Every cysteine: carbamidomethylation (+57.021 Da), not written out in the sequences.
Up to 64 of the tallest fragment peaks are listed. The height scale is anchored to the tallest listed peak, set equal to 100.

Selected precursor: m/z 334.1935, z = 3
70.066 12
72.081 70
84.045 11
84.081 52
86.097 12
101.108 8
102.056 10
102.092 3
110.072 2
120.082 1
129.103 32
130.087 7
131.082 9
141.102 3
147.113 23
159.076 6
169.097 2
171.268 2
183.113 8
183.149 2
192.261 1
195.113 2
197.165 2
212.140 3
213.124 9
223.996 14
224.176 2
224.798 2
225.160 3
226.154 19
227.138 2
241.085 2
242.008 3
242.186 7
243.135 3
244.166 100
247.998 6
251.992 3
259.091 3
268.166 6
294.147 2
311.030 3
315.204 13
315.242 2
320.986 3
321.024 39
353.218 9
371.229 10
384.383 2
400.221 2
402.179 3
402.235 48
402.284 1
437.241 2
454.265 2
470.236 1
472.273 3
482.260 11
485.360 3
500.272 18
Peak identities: 147.11 y1 +K, 244.17 y2 +P, 315.20 y3 +A, 402.24 y4 +S, 242.19 b2 +KL, 371.23 b3 +E, 500.27 b4 +E, 129.10 y1-H2O, 130.09 y1-NH3, 226.15 y2-H2O, 227.14 y2-NH3, 224.18 b2-H2O, 225.16 b2-NH3, 353.22 b3-H2O, 482.26 b4-H2O, 101.11 a1, 131.08 internal SA-CO, 141.10 internal AP-CO, 159.08 internal SA, 169.10 internal AP, 243.14 internal LE, 259.09 internal EE, 70.07 imm(P), 72.08 imm(V), 84.05 imm(E-H2O), 84.08 imm(K-NH3), 86.10 imm(L/I), 102.06 imm(E)
Interpretation: KLEEVSAPK [firm]
Modified residues: none
Molecular formula: C44H77N11O15
Calculated monoisotopic mass: 999.5601 Da
Mass error: -1.4 ppm
Share of listed intensity explained: 78%
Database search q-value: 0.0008
Source protein: 60S ribosomal protein L6 (BJF96_g4829, A0A2J8C4L0)
Location: 120-128
Neutral mass: 999.559 Da
Stretches of unproven order: K1-L2

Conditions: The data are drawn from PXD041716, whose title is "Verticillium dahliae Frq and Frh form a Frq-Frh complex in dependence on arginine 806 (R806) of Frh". Derived from Verticillium dahliae JR2. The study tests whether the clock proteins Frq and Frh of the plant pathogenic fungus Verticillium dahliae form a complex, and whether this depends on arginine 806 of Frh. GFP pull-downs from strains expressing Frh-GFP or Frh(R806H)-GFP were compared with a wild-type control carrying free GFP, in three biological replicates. Sample conditions: strain: JR2; material: mycelium; medium: simulated xylem medium; time: 2 days; extract: GFP pull-down eluate. Proteins were proteolysed with trypsin. Measured on Q Exactive HF. Where isotope peaks gave a fragment's charge, it was converted to its singly charged m/z.